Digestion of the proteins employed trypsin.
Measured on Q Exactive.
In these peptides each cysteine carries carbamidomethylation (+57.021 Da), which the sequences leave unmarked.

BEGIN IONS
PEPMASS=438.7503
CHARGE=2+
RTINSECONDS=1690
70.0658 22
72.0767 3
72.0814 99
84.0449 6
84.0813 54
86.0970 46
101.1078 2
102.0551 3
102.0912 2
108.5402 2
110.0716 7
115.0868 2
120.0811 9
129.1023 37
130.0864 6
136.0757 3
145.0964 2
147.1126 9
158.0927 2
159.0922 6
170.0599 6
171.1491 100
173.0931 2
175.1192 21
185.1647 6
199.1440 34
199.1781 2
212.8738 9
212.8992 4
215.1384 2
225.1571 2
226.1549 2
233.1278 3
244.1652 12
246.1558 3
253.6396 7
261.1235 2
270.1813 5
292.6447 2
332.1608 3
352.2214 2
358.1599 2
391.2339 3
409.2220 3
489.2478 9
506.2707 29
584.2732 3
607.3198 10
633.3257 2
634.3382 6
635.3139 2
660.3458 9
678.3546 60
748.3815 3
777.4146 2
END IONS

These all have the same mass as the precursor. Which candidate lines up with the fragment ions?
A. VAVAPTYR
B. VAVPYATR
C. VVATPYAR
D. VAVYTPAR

VVATPYAR, labeled C. Compare the matched b and y ions: 4 for A, 4 for B, 9 for C and 5 for D.

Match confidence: 99%
Interpreted peaks: imm(P) = 70.0658 | imm(V) = 72.0814 | imm(Y) = 136.0757 | AT-CO internal = 145.0964 | y1-NH3 = 158.0927 | a2 = 171.1491 | AT internal = 173.0931 | y1 = 175.1192 | b2 = 199.1440 | PY-CO internal = 233.1278 | y2 = 246.1558 | y4 2+ = 253.6396 | PY internal = 261.1235 | b3 = 270.1813 | PYA internal = 332.1608 | y3 = 409.2220 | y4-NH3 = 489.2478 | y4 = 506.2707 | y5 = 607.3198 | y6-H2O = 660.3458 | y6 = 678.3546